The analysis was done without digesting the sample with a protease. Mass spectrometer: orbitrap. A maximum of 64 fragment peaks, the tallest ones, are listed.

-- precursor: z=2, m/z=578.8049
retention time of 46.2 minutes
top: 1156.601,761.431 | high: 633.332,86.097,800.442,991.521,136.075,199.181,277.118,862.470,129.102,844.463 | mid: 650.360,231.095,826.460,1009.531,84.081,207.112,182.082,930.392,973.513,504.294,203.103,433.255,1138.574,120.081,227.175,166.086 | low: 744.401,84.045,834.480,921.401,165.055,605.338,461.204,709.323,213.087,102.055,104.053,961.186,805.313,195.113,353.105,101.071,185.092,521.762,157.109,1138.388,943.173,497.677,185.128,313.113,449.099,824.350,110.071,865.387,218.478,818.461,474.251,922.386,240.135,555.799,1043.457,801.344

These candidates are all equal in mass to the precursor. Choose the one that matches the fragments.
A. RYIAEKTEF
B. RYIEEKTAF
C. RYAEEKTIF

The answer is A.

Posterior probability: 99%
Annotation:
mz,ion
1156.60,parent
761.43,b6
633.33,b5
86.10,imm L/I
991.52,b8
136.08,imm Y
277.12,y2-H2O
862.47,b7
844.46,b7-H2O
231.10,TE internal
84.08,imm K-NH3
973.51,b8-H2O
504.29,b4
203.10,TE-CO internal
433.26,b3
120.08,imm F
166.09,y1
744.40,b6-NH3
84.05,imm E-H2O
834.48,a7
605.34,a5
213.09,TE-H2O internal
102.06,imm E
185.13,IA internal